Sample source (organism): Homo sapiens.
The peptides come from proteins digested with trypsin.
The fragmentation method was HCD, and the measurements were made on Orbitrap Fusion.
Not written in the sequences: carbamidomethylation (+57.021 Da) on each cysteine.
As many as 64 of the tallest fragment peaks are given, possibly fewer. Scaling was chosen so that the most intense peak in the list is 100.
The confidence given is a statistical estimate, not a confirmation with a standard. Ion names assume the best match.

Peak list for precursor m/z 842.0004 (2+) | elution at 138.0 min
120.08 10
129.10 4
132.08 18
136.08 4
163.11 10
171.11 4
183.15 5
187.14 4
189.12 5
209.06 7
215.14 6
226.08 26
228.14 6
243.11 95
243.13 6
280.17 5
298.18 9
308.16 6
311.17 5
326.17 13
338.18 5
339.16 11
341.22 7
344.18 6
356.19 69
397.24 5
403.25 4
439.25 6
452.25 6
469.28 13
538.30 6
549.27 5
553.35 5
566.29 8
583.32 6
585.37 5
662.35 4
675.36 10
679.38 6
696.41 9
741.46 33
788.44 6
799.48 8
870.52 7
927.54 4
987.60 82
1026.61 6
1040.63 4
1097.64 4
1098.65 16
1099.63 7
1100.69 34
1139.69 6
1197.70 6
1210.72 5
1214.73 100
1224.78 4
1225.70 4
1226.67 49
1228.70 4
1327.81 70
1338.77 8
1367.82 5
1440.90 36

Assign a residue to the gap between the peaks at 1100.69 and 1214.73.
A residue mass of 114.04, that of asparagine (N), matches the observed gap of 114.04.

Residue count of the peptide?
A total of 15 residues.

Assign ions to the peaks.
- 189.12: y2 +AV
- 585.37: y6
- 741.46: y7 +R
- 987.60: y9 +FV
- 1100.69: y10 +I
- 1214.73: y11 +N
- 1327.81: y12 +L
- 1440.90: y13 +L
- 243.11: b2 +NQ
- 356.19: b3 +L
- 469.28: b4 +L
- 583.32: b5 +N
- 696.41: b6 +I
- 1098.65: b9 +FVR
- 171.11: y2-H2O
- 1197.70: y11-NH3
- 226.08: b2-NH3
- 338.18: b3-H2O
- 339.16: b3-NH3
- 452.25: b4-NH3
- 566.29: b5-NH3
- 679.38: b6-NH3
- 228.14: int. LN
- 280.17: int. PSL-H2O
- 298.18: int. PSL
- 341.22: int. LLN
- 397.24: int. PSLV
- 120.08: imm(F)

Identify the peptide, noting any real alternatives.
NQLLNIFVRPSLVAV 99%